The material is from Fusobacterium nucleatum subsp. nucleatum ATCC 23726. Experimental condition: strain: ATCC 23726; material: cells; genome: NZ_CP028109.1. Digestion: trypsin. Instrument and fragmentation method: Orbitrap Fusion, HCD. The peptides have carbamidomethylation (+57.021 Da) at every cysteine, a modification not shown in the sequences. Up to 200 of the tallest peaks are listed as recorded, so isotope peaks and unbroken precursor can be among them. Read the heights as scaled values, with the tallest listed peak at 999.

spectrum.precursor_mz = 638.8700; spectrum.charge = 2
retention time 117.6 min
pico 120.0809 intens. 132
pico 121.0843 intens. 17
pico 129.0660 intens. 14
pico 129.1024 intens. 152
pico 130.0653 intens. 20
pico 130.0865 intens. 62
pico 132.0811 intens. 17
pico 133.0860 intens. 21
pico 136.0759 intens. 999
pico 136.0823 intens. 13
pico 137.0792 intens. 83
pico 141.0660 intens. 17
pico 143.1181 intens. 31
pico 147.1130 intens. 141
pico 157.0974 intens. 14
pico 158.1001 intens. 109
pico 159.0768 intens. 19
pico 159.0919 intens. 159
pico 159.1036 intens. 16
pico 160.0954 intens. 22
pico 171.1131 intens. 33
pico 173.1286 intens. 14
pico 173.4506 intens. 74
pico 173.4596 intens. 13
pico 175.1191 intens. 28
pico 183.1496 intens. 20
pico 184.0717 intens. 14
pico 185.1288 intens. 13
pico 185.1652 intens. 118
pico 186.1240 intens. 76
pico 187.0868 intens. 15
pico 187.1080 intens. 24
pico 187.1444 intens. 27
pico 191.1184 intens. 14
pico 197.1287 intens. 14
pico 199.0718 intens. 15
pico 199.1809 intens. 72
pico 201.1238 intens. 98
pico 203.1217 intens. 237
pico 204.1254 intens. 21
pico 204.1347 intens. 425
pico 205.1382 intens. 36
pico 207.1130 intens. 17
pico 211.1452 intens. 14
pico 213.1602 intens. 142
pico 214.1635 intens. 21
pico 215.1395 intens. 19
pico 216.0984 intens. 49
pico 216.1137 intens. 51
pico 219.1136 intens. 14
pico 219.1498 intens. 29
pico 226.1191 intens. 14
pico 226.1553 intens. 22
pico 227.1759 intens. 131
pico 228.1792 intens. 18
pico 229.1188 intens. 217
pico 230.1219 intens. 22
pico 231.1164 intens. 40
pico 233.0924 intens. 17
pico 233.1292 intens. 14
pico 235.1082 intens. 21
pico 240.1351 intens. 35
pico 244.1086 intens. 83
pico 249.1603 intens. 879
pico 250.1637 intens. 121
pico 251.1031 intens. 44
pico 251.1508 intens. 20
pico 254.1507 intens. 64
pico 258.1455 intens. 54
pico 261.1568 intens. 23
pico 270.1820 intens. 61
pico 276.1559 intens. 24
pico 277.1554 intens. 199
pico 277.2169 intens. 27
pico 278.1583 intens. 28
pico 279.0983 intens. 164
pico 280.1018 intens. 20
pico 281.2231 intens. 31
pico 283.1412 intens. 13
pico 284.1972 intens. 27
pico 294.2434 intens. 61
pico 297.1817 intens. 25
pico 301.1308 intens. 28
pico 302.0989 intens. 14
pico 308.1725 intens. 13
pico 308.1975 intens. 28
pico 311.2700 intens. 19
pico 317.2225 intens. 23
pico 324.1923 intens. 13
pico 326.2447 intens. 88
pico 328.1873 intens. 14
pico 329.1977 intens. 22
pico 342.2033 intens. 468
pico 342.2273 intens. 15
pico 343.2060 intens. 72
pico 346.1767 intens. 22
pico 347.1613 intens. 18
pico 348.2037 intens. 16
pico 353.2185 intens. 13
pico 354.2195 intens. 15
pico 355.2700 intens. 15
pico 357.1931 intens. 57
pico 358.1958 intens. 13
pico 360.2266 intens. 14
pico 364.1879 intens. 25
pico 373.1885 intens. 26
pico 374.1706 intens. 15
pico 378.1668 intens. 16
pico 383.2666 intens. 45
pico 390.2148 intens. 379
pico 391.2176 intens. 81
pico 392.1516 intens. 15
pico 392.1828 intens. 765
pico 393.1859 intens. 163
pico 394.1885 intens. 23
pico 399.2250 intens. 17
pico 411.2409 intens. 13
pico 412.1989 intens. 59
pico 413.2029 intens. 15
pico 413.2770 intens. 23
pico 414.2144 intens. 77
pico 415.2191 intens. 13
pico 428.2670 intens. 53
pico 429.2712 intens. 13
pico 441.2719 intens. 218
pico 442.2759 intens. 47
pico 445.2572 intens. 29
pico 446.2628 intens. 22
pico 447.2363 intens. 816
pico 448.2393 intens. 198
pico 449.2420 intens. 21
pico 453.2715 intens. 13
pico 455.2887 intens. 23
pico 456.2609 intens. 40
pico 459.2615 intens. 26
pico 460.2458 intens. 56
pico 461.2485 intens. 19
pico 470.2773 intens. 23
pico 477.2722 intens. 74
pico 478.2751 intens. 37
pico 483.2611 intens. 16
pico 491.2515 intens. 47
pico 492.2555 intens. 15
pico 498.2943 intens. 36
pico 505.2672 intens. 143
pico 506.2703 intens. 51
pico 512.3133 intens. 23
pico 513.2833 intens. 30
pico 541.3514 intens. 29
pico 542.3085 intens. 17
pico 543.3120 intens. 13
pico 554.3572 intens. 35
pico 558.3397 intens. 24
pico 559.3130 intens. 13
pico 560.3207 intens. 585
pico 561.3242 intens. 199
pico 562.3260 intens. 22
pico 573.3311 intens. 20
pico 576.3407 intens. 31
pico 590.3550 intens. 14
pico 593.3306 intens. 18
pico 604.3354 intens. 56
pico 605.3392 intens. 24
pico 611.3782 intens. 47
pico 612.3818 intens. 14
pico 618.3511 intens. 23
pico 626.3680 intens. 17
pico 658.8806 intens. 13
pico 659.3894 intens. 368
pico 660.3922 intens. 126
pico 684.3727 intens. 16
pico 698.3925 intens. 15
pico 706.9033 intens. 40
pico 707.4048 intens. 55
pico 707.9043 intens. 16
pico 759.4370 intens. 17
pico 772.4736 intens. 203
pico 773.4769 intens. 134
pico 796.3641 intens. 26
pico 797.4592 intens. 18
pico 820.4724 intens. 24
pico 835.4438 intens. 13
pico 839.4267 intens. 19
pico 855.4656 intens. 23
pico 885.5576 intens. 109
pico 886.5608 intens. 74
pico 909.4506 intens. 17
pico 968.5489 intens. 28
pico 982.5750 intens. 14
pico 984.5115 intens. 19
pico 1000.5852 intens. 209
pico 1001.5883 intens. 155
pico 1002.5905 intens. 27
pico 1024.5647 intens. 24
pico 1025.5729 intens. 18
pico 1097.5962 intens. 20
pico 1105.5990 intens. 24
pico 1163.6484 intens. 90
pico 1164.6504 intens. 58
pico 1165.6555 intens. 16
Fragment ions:
147.11,y1 +K
204.13,y2 +G
390.21,y3 +W
447.24,y4 +G
560.32,y5 +I
659.39,y6 +V
772.47,y7 +L
885.56,y8 +L
1000.59,y9 +D
1163.65,y10 +Y
277.16,b2 +IY
392.18,b3 +D
505.27,b4 +L
618.35,b5 +L
129.10,y1-H2O
130.09,y1-NH3
186.12,y2-H2O
187.11,y2-NH3
373.19,y3-NH3
982.58,y9-H2O
374.17,b3-H2O
249.16,a2
364.19,a3
477.27,a4
590.36,a5
143.12,internal IG-CO
171.11,internal IG
185.17,internal LV-CO
199.18,internal LL-CO
201.12,internal DL-CO
213.16,internal LV
216.11,internal GW-CO
227.18,internal LL
229.12,internal DL
244.11,internal GW
251.10,internal YD-CO
270.18,internal VIG
279.10,internal YD
301.13,internal GWG
326.24,internal LLV
342.20,internal DLL
357.19,internal IGW
383.27,internal LVIG
414.21,internal IGWG
441.27,internal DLLV
456.26,internal VIGW
136.08,Imm-Y
159.09,Imm-W
137.08,Imm-Y M+1
160.10,Imm-W M+1
205.14,y2 M+1
214.16,internal LV M+1
228.18,internal LL M+1
230.12,internal DL M+1
250.16,a2 M+1
278.16,b2 M+1
280.10,internal YD M+1
343.21,internal DLL M+1
358.20,internal IGW M+1
391.22,y3 M+1
393.19,b3 M+1
394.19,b3 M+2
415.22,internal IGWG M+1
442.28,internal DLLV M+1
448.24,y4 M+1
449.24,y4 M+2
478.28,a4 M+1
506.27,b4 M+1
561.32,y5 M+1
562.33,y5 M+2
660.39,y6 M+1
773.48,y7 M+1
886.56,y8 M+1
1001.59,y9 M+1
1002.59,y9 M+2
1164.65,y10 M+1
1165.66,y10 M+2
Top candidate: IYDLLVIGWGK
Assignment confidence: near certain
PTMs: none | Formula: C63H97N13O15 | Calculated monoisotopic mass: 1275.7227 Da | Precursor error: +2.1 ppm | Share of listed intensity explained: 77% | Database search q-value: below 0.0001